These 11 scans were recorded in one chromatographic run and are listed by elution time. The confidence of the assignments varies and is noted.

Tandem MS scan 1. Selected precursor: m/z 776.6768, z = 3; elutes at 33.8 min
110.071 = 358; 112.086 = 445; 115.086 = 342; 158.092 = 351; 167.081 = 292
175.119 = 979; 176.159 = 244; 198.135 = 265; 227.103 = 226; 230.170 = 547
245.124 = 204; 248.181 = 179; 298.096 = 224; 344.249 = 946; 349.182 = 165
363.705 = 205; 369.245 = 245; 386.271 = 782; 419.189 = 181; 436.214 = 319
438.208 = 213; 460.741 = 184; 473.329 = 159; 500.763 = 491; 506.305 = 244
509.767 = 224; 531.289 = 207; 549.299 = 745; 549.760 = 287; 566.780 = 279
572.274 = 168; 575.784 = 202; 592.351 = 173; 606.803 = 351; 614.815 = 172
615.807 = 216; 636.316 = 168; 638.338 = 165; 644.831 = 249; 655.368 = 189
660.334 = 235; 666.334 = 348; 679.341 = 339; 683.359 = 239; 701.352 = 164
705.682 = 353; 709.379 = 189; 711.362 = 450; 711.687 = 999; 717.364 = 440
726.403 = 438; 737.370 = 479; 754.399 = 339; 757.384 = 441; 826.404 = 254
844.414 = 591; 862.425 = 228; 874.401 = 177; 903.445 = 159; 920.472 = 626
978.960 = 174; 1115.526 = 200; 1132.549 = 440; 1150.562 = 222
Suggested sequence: [+229.1629]-RHC[+57.0215]APS[+79.9663]PDRS[+79.9663]PELSSSR
Match confidence: tentative, 60%
Could also be: [+229.1629]-RHC[+57.0215]APS[+79.9663]PDRSPELS[+79.9663]SSR, speculative, 35%
Protein match: RNA-binding protein 15 (RBM15, Q96T37)
Observed mass: 2327.009 Da
Peak identities under the best match:
  110.071 imm. H
  112.086 imm. R-NH3
  158.092 y1-NH3
  175.119 y1
  227.103 int(PE)
  230.170 whole tag
  245.124 y2-NH3
  298.096 int(HC[+57.0215])
  349.182 y3
  386.271 b1
  419.189 y4-NH3
  436.214 y4
  460.741 b6-H3PO4++
  500.763 y9-H3PO4++
  506.305 b2-NH3
  531.289 y5-H2O
  549.299 y5
  566.780 b8-H3PO4++
  606.803 y11-H3PO4++
  644.831 b9-H3PO4++
  655.368 a3
  660.334 y6-H2O
  666.334 b3-NH3
  683.359 b3
  726.403 a4
  737.370 b4-NH3
  754.399 b4
  757.384 y7-H2O
  844.414 y8-H3PO4
  920.472 b6-H3PO4
  1132.549 b8-H3PO4

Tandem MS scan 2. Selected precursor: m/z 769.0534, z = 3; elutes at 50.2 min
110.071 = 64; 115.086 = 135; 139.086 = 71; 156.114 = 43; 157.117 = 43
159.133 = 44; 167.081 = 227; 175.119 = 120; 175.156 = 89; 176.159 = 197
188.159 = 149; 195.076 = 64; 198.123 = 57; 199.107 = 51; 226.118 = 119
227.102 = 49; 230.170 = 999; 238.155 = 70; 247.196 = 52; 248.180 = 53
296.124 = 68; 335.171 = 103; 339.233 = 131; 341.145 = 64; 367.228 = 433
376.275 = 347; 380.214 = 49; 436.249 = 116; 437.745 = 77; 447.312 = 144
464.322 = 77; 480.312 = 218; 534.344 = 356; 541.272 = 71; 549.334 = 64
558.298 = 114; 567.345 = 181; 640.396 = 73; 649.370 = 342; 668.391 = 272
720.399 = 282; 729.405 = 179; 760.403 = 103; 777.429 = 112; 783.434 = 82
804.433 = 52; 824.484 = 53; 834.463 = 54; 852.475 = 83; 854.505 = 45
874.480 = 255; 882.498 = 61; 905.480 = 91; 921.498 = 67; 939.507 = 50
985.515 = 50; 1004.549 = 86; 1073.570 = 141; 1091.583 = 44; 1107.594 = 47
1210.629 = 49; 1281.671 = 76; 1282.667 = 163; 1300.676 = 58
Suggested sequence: [+229.1629]-HLSTPSSVS[+79.9663]PEPQDSAK[+229.1629]
Match confidence: good, 95%
Matched intensity: 60%
Protein match: Rho guanine nucleotide exchange factor 12 (ARHGEF12, Q9NZN5)
Observed mass: 2304.138 Da
Peak identities:
  110.071 imm. H
  198.123 int(PQ-CO)
  199.107 int(TP)
  226.118 int(PQ)
  227.102 int(PE)
  230.170 whole tag
  339.233 a1
  341.145 int(PQD)
  367.228 b1
  376.275 y1
  380.214 y5-H2O++
  437.745 y6++
  447.312 y2
  480.312 b2
  534.344 y3
  549.334 b3-H2O
  567.345 b3
  640.396 a4
  649.370 y4
  668.391 b4
  760.403 y5-NH3
  777.429 y5
  824.484 a6
  834.463 b6-H2O
  852.475 b6
  874.480 y6
  921.498 b7-H2O
  939.507 b7
  985.515 y7-H2O
  1107.594 b9-H3PO4

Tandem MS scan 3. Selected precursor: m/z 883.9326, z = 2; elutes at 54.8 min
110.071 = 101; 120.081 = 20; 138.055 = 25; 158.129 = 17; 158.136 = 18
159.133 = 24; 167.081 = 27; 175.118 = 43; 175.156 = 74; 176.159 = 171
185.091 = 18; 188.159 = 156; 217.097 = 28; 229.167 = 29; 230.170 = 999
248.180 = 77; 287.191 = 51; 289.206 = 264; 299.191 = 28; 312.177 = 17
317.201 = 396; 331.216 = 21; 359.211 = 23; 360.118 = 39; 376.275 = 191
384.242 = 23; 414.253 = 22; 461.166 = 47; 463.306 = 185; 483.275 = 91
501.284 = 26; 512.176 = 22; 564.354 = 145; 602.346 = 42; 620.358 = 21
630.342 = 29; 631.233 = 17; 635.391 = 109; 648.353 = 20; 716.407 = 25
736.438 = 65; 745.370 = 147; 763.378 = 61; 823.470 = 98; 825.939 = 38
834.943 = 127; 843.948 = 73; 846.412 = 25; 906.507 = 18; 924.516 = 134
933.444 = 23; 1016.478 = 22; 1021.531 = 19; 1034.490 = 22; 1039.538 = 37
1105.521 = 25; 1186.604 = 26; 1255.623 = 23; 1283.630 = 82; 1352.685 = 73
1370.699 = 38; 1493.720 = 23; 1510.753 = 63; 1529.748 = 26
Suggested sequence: [+229.1629]-SPS[+79.9663]FDTSTATSK[+229.1629]
Match confidence: good, 85%
Could also be: [+229.1629]-SPSFDT[+79.9663]STATSK[+229.1629], speculative, 10%
Matched intensity: 66%
Protein match: Protein dispatched homolog 2 (DISP2, A7MBM2)
Observed mass: 1765.851 Da
Peak identities under the best match:
  120.081 imm. F
  230.170 whole tag
  289.206 a1
  317.201 b1
  376.275 y1
  414.253 b2
  463.306 y2
  483.275 b3-H3PO4
  564.354 y3
  630.342 b4-H3PO4
  635.391 y4
  736.438 y5
  745.370 b5-H3PO4
  823.470 y6
  834.943 p-H3PO4++
  846.412 b6-H3PO4
  906.507 y7-H2O
  924.516 y7
  933.444 b7-H3PO4
  1021.531 y8-H2O
  1034.490 b8-H3PO4
  1039.538 y8
  1186.604 y9
  1255.623 y10-H3PO4
  1352.685 y11-H3PO4

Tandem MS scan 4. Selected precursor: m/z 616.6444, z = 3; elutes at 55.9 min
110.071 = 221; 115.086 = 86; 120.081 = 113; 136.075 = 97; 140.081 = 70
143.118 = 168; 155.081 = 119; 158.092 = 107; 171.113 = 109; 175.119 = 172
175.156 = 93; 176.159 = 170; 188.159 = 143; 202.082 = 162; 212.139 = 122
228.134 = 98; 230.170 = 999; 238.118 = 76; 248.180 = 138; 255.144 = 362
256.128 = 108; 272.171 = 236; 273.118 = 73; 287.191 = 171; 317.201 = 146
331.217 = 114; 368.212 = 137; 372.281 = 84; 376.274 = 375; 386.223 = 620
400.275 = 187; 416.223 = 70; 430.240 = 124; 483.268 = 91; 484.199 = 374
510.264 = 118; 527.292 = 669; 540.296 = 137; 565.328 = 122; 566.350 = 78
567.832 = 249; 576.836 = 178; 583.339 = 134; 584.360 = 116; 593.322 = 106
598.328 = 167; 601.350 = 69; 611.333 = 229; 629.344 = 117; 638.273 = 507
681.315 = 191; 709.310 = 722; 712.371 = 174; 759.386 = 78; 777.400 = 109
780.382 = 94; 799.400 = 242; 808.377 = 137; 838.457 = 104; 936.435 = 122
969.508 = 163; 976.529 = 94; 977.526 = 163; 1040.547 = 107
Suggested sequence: [+229.1629]-SS[+79.9663]PGAVAGLSNAPGTPR
Match confidence: firm, 99%
Matched intensity: 66%
Protein match: Single-stranded DNA-binding protein 4 (SSBP4, Q9BWG4)
Observed mass: 1846.911 Da
Peak identities:
  143.118 int(AV-CO)
  155.081 int(PG)
  158.092 y1-NH3
  171.113 int(AV)
  175.119 y1
  202.082 int(SN)
  228.134 int(GAV)
  230.170 whole tag
  238.118 int(PGT-H2O)
  255.144 y2-NH3
  256.128 int(PGT)
  272.171 y2
  273.118 int(SNA)
  317.201 b1
  386.223 b2-H3PO4
  430.240 y4
  484.199 b2
  510.264 y5-NH3
  527.292 y5
  540.296 b4-H3PO4
  598.328 y6
  611.333 b5-H3PO4
  638.273 b4
  681.315 a5
  709.310 b5
  712.371 y7
  780.382 a6
  799.400 y8
  808.377 b6
  838.457 b8-H3PO4
  936.435 b8
  969.508 y10
  1040.547 y11

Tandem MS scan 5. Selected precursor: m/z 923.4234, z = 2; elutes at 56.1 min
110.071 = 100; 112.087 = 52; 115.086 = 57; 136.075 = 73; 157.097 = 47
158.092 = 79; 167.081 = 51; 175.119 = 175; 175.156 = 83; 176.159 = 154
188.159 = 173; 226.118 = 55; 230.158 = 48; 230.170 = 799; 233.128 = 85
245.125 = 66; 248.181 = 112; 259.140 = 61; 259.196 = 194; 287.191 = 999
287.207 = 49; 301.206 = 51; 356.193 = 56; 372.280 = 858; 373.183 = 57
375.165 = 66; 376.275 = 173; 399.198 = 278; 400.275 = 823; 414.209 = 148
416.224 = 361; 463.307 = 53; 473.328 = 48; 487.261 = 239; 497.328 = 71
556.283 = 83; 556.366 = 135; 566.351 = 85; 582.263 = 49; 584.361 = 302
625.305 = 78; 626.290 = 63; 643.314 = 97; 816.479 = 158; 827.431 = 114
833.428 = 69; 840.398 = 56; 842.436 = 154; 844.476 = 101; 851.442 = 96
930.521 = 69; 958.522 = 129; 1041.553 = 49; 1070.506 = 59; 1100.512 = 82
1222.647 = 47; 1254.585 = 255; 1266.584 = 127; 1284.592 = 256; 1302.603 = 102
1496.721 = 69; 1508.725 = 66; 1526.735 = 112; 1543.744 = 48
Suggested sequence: [+229.1629]-GLPSPYNM[+15.9949]SS[+79.9663]APGSR
Match confidence: good, 90%
Could also be: [+229.1629]-GLPSPYNM[+15.9949]S[+79.9663]SAPGSR, speculative, 10%
Matched intensity: 65%
Protein match: Desmoplakin (DSP, P15924)
Observed mass: 1844.832 Da
Peak identities under the best match:
  112.087 imm. R-NH3
  136.075 imm. Y
  158.092 y1-NH3
  175.119 y1
  226.118 int(APG)
  230.170 whole tag
  245.125 y2-NH3
  259.196 a1
  287.191 b1
  372.280 a2
  375.165 int(PYN)
  399.198 y4-NH3
  400.275 b2
  416.224 y4
  487.261 y5
  497.328 b3
  556.283 y6-H3PO4
  556.366 a4
  566.351 b4-H2O
  584.361 b4
  643.314 y7-H3PO4
  816.479 a6
  844.476 b6
  930.521 a7
  958.522 b7
  1041.553 b8-CH4SO

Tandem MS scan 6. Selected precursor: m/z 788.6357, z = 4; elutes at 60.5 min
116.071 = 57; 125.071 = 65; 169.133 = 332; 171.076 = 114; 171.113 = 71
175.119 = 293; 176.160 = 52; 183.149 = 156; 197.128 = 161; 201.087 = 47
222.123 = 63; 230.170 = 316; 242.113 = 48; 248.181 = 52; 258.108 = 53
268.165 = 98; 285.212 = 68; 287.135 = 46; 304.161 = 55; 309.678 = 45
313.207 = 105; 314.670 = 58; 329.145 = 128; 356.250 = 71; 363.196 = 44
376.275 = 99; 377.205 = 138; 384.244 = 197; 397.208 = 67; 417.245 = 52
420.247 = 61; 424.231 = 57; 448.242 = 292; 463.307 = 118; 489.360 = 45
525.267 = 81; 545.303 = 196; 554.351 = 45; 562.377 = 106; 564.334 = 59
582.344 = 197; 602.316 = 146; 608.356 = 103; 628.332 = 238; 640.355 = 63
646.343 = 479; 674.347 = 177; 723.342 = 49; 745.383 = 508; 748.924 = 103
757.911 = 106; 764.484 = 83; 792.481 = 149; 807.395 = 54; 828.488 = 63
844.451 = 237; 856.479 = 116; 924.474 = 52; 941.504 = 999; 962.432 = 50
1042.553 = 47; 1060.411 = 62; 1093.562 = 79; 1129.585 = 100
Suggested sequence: [+229.1629]-M[+15.9949]APTPIPTRS[+79.9663]PSDSSTASTPVAEQIER
Match confidence: fair, 70%
Could also be: [+229.1629]-M[+15.9949]APTPIPT[+79.9663]RSPSDSSTASTPVAEQIER, speculative, 15%
Protein match: Drebrin (DBN1, Q16643)
Observed mass: 3150.514 Da
Peak identities under the best match:
  169.133 int(PV-CO)
  171.113 int(VA)
  175.119 y1
  197.128 int(PV)
  201.087 int(AE)
  230.170 whole tag
  258.108 int(EQ)
  268.165 int(PVA)
  287.135 y2-NH3
  304.161 y2
  329.145 int(AEQ)
  377.205 b1
  384.244 b2-CH4SO
  397.208 int(PVAE)
  417.245 y3
  420.247 a2
  448.242 b2
  525.267 int(PVAEQ)
  582.344 b4-CH4SO
  628.332 b4-H2O
  640.355 b10-H3PO4++
  646.343 b4
  674.347 y5
  745.383 y6
  792.481 b6-CH4SO
  828.488 a6
  844.451 y7
  856.479 b6
  924.474 y8-NH3
  941.504 y8
  1042.553 y9
  1129.585 y10

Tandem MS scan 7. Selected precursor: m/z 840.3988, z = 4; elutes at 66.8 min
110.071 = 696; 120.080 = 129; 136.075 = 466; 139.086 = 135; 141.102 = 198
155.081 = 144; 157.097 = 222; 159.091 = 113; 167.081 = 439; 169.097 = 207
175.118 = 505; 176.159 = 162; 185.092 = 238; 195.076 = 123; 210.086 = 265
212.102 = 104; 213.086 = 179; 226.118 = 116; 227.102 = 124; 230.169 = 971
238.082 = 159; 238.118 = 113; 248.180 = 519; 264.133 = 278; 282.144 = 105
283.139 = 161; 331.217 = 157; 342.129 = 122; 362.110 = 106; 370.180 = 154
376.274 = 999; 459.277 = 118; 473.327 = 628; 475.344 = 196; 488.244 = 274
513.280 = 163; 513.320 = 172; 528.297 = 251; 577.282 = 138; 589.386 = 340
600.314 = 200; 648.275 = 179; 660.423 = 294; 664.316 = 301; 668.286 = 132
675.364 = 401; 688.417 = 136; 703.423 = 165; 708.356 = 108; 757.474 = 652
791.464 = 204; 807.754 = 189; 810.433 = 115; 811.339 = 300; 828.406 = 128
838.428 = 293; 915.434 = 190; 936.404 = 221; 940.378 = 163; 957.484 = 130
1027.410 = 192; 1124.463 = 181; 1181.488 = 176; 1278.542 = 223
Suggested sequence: [+229.1629]-M[+15.9949]AESPC[+57.0215]S[+79.9663]PSGQQPPSPPSPDELPANVK[+229.1629]
Match confidence: fair, 65%
Could also be: [+229.1629]-M[+15.9949]AESPC[+57.0215]SPSGQQPPS[+79.9663]PPSPDELPANVK[+229.1629], speculative, 10%; [+229.1629]-M[+15.9949]AESPC[+57.0215]SPSGQQPPSPPS[+79.9663]PDELPANVK[+229.1629], speculative, 5%; [+229.1629]-M[+15.9949]AES[+79.9663]PC[+57.0215]SPSGQQPPSPPSPDELPANVK[+229.1629], speculative, 5%
Protein match: Protein scribble homolog (SCRIB, Q14160)
Observed mass: 3357.566 Da
Peak identities under the best match:
  230.169 whole tag
  376.274 y1
  475.344 y2
  577.282 b3
  589.386 y3
  600.314 b4-CH4SO
  660.423 y4
  664.316 b4
  757.474 y5

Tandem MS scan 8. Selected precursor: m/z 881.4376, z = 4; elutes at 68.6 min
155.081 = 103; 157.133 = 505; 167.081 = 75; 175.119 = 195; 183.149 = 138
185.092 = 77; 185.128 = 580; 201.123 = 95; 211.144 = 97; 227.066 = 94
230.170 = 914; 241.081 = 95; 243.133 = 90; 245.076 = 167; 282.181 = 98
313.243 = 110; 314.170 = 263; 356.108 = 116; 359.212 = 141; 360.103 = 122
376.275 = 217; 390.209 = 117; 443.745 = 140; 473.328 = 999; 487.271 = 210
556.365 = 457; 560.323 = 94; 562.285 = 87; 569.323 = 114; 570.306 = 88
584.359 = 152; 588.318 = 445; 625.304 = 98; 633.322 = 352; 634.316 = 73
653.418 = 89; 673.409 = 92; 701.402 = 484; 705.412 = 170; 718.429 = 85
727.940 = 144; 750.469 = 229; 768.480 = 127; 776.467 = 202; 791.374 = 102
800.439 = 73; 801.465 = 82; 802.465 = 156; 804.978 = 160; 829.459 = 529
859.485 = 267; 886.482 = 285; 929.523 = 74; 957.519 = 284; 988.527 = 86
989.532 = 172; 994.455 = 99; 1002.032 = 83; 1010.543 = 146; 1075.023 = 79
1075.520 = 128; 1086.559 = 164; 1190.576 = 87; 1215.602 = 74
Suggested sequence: [+229.1629]-EQTLQGAEEDEDLEGPPSYK[+229.1629]PPT[+79.9663]PK[+229.1629]
Match confidence: fair, 80%
Could also be: [+229.1629]-EQTLQGAEEDEDLEGPPS[+79.9663]YK[+229.1629]PPTPK[+229.1629], speculative, 10%
Protein match: Nectin-2 (NECTIN2, Q92692)
Observed mass: 3521.721 Da
Peak identities under the best match:
  155.081 int(GP)
  167.081 int(PS-H2O)
  185.092 int(PS)
  227.066 int(ED-H2O)
  230.170 whole tag
  243.133 int(LE)
  245.076 int(ED)
  359.212 b1
  360.103 int(DED)
  376.275 y1
  473.328 y2
  487.271 b2
  556.365 y3-H3PO4
  560.323 a3
  570.306 b3-H2O
  588.318 b3
  653.418 y4-H3PO4
  673.409 a4
  701.402 b4
  705.412 int(PSYK[+229.1629])
  727.940 y9-H3PO4++
  750.469 y5-H3PO4
  776.467 y10-H3PO4++
  801.465 a5
  802.465 int(PPSYK[+229.1629])
  804.978 y11-H3PO4++
  829.459 b5
  886.482 b6
  929.523 a7
  957.519 b7
  1086.559 b8
  1215.602 b9

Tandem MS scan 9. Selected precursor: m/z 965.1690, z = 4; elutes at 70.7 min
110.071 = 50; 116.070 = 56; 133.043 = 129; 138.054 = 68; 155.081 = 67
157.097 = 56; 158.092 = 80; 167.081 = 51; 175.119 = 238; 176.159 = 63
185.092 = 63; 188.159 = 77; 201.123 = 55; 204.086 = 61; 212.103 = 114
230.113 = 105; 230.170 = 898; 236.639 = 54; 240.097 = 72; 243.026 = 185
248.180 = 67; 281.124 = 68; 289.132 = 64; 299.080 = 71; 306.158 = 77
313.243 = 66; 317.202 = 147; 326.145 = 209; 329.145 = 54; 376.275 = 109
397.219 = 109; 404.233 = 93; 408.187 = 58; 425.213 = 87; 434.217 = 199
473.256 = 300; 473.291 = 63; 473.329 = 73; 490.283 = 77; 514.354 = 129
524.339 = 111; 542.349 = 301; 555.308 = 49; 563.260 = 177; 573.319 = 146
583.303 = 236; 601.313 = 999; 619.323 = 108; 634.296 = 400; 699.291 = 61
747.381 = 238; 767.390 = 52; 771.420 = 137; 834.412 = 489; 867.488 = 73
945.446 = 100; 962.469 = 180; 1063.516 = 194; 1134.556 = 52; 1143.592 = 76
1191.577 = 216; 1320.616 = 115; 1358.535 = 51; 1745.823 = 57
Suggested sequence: [+229.1629]-SSS[+79.9663]QPS[+79.9663]SC[+57.0215]C[+57.0215]SDPSK[+229.1629]PGGNVEGATQSLAEQMR
Match confidence: speculative, 30%
Could also be: [+229.1629]-SSS[+79.9663]QPSS[+79.9663]C[+57.0215]C[+57.0215]SDPSK[+229.1629]PGGNVEGATQSLAEQMR, speculative, 25%; [+229.1629]-SSS[+79.9663]QPSSC[+57.0215]C[+57.0215]S[+79.9663]DPSK[+229.1629]PGGNVEGATQSLAEQMR, speculative, 20%; [+229.1629]-SSSQPS[+79.9663]S[+79.9663]C[+57.0215]C[+57.0215]SDPSK[+229.1629]PGGNVEGATQSLAEQMR, speculative, 5%
Protein match: Sequestosome-1 (SQSTM1, Q13501)
Observed mass: 3856.647 Da
Peak identities under the best match:
  133.043 imm. C(cam)
  155.081 int(PG)
  157.097 int(PS-CO)
  158.092 y1-NH3
  167.081 int(PS-H2O)
  175.119 y1
  185.092 int(PS)
  201.123 int(SL)
  212.103 int(PGG)
  230.113 int(TQ)
  230.170 whole tag
  289.132 y2-NH3
  306.158 y2
  317.202 b1
  326.145 int(PGGN)
  329.145 int(AEQ)
  404.233 b2
  425.213 int(PGGNV)
  434.217 y3
  473.256 b3-H3PO4
  524.339 int(PSK[+229.1629]-H2O)
  542.349 int(PSK[+229.1629])
  563.260 y4
  601.313 b4-H3PO4
  634.296 y5
  699.291 b4
  747.381 y6
  834.412 y7
  945.446 y8-NH3
  962.469 y8
  1063.516 y9
  1134.556 y10
  1143.592 y20++
  1191.577 y11
  1320.616 y12

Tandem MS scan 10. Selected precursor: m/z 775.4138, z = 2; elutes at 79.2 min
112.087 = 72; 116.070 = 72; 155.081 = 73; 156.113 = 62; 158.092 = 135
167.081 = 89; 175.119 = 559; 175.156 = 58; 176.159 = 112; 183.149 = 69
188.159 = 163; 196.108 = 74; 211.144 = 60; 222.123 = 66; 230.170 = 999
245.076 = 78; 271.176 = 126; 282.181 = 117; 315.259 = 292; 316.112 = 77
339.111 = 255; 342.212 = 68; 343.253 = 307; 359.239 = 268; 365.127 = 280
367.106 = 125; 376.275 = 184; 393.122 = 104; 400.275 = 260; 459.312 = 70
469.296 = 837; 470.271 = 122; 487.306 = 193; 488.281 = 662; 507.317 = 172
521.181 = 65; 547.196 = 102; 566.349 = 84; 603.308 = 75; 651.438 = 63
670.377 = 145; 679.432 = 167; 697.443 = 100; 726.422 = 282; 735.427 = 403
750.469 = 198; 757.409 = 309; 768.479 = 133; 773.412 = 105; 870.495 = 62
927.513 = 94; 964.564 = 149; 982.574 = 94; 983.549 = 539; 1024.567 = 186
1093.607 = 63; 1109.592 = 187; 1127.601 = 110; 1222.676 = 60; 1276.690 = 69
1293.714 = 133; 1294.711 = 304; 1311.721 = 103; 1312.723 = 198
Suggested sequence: [+229.1629]-LGS[+79.9663]PLAVDEALR
Match confidence: firm, 99%
Matched intensity: 59%
Protein match: [F-actin]-monooxygenase MICAL3 (MICAL3, Q7RTP6)
Observed mass: 1548.813 Da
Peak identities:
  112.087 imm. R-NH3
  158.092 y1-NH3
  175.119 y1
  183.149 int(PL-CO)
  211.144 int(PL)
  230.170 whole tag
  245.076 int(DE)
  271.176 y2-NH3
  282.181 int(PLA)
  315.259 a1
  316.112 int(DEA)
  342.212 y3-NH3
  343.253 b1
  359.239 y3
  400.275 b2
  469.296 b3-H3PO4
  470.271 y4-H2O
  488.281 y4
  566.349 b4-H3PO4
  603.308 y5
  679.432 b5-H3PO4
  726.422 p-H3PO4++
  750.469 b6-H3PO4
  773.412 y7
  964.564 b8-H3PO4
  983.549 y9
  1093.607 b9-H3PO4
  1109.592 y11-H3PO4

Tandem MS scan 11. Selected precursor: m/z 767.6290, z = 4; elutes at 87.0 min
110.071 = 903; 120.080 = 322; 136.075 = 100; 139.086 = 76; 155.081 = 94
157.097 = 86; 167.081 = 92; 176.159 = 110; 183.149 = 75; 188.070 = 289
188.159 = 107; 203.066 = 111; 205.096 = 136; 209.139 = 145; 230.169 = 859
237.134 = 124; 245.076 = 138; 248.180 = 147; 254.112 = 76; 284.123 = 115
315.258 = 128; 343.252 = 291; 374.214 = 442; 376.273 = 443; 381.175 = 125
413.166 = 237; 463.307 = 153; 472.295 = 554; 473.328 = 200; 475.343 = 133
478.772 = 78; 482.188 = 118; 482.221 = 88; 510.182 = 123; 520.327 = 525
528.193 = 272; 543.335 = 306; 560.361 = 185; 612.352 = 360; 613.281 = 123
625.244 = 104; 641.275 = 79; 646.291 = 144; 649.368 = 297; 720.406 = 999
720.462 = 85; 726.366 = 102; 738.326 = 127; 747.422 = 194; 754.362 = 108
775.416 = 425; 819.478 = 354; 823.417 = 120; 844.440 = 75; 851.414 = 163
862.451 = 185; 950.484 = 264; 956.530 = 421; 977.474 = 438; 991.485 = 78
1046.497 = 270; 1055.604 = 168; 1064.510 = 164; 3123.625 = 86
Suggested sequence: [+229.1629]-LEAS[+79.9663]YSDSPPGEEDLLVHVAEGSK[+229.1629]
Match confidence: good, 85%
Could also be: [+229.1629]-LEASYSDS[+79.9663]PPGEEDLLVHVAEGSK[+229.1629], speculative, 10%; [+229.1629]-LEASYS[+79.9663]DSPPGEEDLLVHVAEGSK[+229.1629], speculative, 5%
Matched intensity: 67%
Protein match: Autophagy-related protein 9A (ATG9A, Q7Z3C6)
Observed mass: 3066.487 Da
Peak identities under the best match:
  110.071 imm. H
  136.075 imm. Y
  155.081 int(PG)
  203.066 int(SD)
  209.139 int(VH-CO)
  230.169 whole tag
  237.134 int(VH)
  245.076 int(ED)
  284.123 int(PGE)
  315.258 a1
  343.252 b1
  376.273 y1
  381.175 int(PPGE)
  413.166 int(PGEE)
  463.307 y2
  472.295 b2
  478.772 y7++
  520.327 y3
  528.193 int(PGEED)
  543.335 b3
  612.352 b4-H3PO4
  625.244 int(PPGEED)
  641.275 int(PGEEDL)
  649.368 y4
  720.406 y5
  775.416 b5-H3PO4
  819.478 y6
  862.451 b6-H3PO4
  956.530 y7
  977.474 b7-H3PO4
  1055.604 y8
  1064.510 b8-H3PO4

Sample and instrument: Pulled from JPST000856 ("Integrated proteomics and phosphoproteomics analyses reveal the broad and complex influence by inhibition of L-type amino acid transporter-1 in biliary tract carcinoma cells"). The sample was sourced from Homo sapiens. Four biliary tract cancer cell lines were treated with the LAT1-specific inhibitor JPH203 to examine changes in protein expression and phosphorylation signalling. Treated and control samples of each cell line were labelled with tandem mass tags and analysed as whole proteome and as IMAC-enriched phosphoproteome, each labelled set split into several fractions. Recorded for this sample: strain: KKU-100; material: biliary tract cancer cells; extract: IMAC phosphopeptide enrichment. Proteins were digested with trypsin. Which instrument? Q Exactive.